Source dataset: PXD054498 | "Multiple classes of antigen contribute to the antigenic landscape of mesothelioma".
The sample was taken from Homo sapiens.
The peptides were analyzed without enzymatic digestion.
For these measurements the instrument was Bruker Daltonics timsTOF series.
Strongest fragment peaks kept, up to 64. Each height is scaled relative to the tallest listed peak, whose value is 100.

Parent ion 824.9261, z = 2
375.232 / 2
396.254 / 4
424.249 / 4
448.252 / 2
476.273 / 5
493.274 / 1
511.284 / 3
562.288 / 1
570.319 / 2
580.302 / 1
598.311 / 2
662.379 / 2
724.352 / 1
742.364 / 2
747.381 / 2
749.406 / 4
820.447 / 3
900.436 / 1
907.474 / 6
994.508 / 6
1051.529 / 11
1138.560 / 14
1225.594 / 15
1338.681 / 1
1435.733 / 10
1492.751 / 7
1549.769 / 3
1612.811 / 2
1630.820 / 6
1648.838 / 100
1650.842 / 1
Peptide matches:
1. VGGPISSGSSASSVTVTR [99%]
Modified residues: none | Intensity explained: 93% | Bonds covered: 14 of 17 | Measured neutral mass: 1647.838 Da
Peak annotations:
mz,ion
1648.838,precursor
1225.594,y13
1138.560,y12
1051.529,y11
1435.733,y15
1492.751,y16
907.474,y9
994.508,y10
476.273,y4
749.406,y7
396.254,a5
424.249,b5
1549.769,y17
511.284,b6
820.447,y8
598.311,b7
662.379,y6
742.364,b9
570.319,a7
375.232,y3
580.302,b7-H2O
900.436,b11
493.274,b6-H2O
724.352,b9-H2O
1338.681,y14